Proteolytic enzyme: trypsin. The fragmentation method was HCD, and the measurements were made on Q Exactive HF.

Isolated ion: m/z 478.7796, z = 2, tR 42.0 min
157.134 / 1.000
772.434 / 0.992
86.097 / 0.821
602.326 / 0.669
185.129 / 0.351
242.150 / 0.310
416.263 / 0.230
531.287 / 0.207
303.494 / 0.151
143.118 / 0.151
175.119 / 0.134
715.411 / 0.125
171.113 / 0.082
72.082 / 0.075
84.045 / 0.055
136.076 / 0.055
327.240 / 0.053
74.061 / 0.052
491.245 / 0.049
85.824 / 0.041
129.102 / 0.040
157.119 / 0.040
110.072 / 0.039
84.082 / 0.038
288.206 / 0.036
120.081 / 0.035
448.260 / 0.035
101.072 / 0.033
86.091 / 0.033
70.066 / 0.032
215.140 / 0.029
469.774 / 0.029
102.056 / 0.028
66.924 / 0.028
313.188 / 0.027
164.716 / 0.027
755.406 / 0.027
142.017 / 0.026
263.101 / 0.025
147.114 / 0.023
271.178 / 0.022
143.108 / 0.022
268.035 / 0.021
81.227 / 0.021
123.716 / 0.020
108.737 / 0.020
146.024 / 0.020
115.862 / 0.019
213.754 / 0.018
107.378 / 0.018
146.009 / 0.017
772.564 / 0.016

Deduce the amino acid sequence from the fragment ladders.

The precursor ion (m/z 478.7796, charge 2+) has a neutral mass of 955.545 Da.

y ladder, starting at 19.018 for water plus a proton, read from the C-terminus:
y1 175.119: +156.101 = R
y2 288.206: +113.087 = L/I
y3 416.263: +128.057 = Q
y4 531.287: +115.024 = D
y5 602.326: +71.039 = A
y6 715.411: +113.085 = L/I
y7 772.434: +57.023 = G
Gap between the last y ion and the whole peptide (MH+): 184.12 = a gap that could be A + L/I

b ions read from the N-terminal end; the starting point is a proton (1.007):
b2 185.129: +184.122 = a gap that could be A + L/I
b3 242.150: +57.021 = G

Putting the steps together: (184.122 Da)GLADQLR. This is not a full sequence. I and L are not distinguished.

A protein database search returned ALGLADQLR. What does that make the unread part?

- AL: calculated 184.121, observed 184.122
Peptide mass: 955.545 Da (calculated).

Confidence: 99%
Assigned peaks: 84.05: imm. Q-NH3 | 86.10: imm. L/I | 101.07: imm. Q | 143.12: internal-LG-CO | 157.13: a2 | 171.11: internal-LG | 175.12: y1 | 185.13: b2 | 242.15: b3 | 271.18: y2-NH3 | 288.21: y2 | 416.26: y3 | 469.77: prec-H2O(2+) | 531.29: y4 | 602.33: y5 | 715.41: y6 | 755.41: y7-NH3 | 772.43: y7